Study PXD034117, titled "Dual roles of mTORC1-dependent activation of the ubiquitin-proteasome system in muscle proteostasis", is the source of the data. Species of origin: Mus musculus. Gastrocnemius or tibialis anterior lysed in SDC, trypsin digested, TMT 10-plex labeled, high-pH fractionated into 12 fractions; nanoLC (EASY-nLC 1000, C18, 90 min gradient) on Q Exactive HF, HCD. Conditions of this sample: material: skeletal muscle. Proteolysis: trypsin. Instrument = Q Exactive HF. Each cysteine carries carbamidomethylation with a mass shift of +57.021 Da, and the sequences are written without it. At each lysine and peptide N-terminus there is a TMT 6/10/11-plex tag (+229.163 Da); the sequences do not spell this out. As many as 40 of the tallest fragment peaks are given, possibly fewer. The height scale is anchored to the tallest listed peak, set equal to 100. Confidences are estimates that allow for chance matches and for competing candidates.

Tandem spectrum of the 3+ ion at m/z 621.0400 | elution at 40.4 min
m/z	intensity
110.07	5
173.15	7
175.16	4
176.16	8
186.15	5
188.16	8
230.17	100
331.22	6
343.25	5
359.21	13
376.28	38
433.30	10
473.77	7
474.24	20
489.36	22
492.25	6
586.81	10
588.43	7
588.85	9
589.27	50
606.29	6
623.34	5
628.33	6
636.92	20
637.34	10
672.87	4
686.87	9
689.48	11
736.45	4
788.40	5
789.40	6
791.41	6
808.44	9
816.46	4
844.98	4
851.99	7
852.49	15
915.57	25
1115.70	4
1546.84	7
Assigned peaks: 376.28 y_1 +K; 489.36 y_2 +I; 588.43 y_3 +V; 689.48 y_4 +T; 915.57 y_6 +PE; 636.92 y_7²⁺ +K; 359.21 b_1 +E; 474.24 b_2 +D; 589.27 b_3 +D; 473.77 b_4²⁺ +K; 586.81 b_6²⁺ +PE; 637.34 b_7²⁺ +T; 686.87 b_8²⁺ +V; 628.33 b_7-H2O²⁺; 331.22 a_1; 230.17 intact tag
First choice: EDDKPETVIK (90%)
Modifications: only the fixed ones; Formula: C74[13C]12H144N15[15N]3O26; Calculated monoisotopic mass: 1860.0813 Da; Error: +9.1 ppm; Explained intensity: 70%; Bonds covered: 8 of 9; Source protein: GTP:AMP phosphotransferase AK3, mitochondrial (Ak3, Q9WTP7); Residues: 162-171; Organism: Mus musculus